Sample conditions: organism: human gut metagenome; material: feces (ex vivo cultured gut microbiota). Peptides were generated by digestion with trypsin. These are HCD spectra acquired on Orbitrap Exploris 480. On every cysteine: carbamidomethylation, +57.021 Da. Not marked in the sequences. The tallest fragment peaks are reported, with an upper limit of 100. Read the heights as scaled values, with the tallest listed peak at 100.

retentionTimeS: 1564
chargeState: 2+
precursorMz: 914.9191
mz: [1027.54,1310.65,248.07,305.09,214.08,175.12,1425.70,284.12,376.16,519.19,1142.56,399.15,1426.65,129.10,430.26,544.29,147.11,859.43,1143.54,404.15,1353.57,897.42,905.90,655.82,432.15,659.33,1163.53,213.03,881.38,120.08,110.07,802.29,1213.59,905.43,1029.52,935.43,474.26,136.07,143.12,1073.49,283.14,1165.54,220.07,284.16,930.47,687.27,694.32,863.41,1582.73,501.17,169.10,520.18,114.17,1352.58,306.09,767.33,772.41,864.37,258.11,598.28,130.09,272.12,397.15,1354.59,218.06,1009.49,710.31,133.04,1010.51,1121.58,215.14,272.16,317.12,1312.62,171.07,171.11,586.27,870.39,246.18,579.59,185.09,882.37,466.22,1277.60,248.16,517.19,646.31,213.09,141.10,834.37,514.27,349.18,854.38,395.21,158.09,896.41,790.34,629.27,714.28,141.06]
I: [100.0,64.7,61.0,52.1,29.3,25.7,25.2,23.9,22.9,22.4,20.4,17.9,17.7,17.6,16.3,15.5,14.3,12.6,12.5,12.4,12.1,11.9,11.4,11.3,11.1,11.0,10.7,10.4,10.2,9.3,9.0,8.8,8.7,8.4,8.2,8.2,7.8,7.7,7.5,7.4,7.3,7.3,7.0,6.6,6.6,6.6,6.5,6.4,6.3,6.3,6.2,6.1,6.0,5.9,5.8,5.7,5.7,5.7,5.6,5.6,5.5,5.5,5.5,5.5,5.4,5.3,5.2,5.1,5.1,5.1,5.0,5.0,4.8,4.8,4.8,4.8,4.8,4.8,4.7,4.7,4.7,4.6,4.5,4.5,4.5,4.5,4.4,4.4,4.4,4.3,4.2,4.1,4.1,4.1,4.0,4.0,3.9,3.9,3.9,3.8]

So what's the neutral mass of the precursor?
Result 1827.824 Da; calc: (m/z − 1.00728) × 2.

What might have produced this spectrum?
SCGVDPADPASLDNPSVK
Certainty: 99%

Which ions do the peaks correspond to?
129.10 y1-H2O; 130.09 y1-NH3; 133.04 immonium C(cam); 141.10 internal PA-CO; 147.11 y1; 169.10 internal PA; 185.09 internal PS; 213.09 internal DP; 218.06 internal CG; 220.07 a2; 246.18 y2; 248.07 b2; 272.12 internal GVD; 284.12 internal DPA; 284.16 internal PSV; 305.09 b3; 317.12 internal CGV; 376.16 a4; 399.15 internal DPAD; 404.15 b4; 430.26 y4; 501.17 b5-H2O; 514.27 y10++; 519.19 b5; 598.28 internal PASLDN; 655.82 y13++; 659.33 y6; 687.27 b7; 772.41 y7; 802.29 b8; 859.43 y8; 905.90 precursor-H2O++; 930.47 y9; 1010.51 y10-NH3; 1027.54 y10; 1142.56 y11; 1213.59 y12; 1310.65 y13; 1425.70 y14

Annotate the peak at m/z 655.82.
mz=655.82; ion=y13++; description=the last 13 residues (PADPASLDNPSVK), charge 2+

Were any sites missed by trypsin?
Zero.

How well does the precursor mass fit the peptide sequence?
Compared with the calculated m/z (914.9227), the error amounts to -4.0 ppm.